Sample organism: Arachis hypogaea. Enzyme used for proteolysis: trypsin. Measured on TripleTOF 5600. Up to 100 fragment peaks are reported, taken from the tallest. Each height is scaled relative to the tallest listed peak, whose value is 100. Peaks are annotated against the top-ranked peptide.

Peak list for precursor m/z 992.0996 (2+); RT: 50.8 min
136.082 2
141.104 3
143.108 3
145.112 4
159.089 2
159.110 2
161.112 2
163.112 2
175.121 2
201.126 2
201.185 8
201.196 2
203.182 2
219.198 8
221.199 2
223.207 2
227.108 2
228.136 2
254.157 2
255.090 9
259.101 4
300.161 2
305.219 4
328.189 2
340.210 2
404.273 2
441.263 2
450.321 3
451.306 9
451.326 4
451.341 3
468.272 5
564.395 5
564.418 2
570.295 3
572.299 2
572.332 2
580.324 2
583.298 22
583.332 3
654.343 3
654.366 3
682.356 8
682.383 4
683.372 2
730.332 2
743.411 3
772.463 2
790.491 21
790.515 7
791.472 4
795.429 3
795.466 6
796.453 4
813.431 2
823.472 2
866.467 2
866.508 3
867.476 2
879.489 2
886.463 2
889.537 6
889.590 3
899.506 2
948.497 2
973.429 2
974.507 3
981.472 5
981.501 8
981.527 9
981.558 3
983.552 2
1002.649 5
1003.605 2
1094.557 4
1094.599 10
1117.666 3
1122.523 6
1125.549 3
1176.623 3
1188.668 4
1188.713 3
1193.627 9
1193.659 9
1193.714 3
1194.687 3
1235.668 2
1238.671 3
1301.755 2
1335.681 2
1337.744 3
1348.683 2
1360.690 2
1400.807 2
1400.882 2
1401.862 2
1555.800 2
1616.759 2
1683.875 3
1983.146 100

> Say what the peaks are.
y1 at 451.326; b1 at 468.272; y2 at 564.395; b2 at 583.298; a3 at 654.366; b3 at 682.383; y4 at 790.491; b4 at 795.466; b5 at 866.508; b6 at 981.527; y6 at 1002.649; b7 at 1094.599; y7 at 1117.666; y8 at 1188.713; b8 at 1193.659; y10 at 1400.882

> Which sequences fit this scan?
1. (+304.21)-YDVLADIVPEIK(+304.21) | 99%

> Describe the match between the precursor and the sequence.
m/z calculated: 992.0848. Resulting error: +15.0 ppm.

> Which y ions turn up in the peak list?
y1, y2, y4, y6, y7, y8 and y10.

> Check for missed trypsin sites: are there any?
None.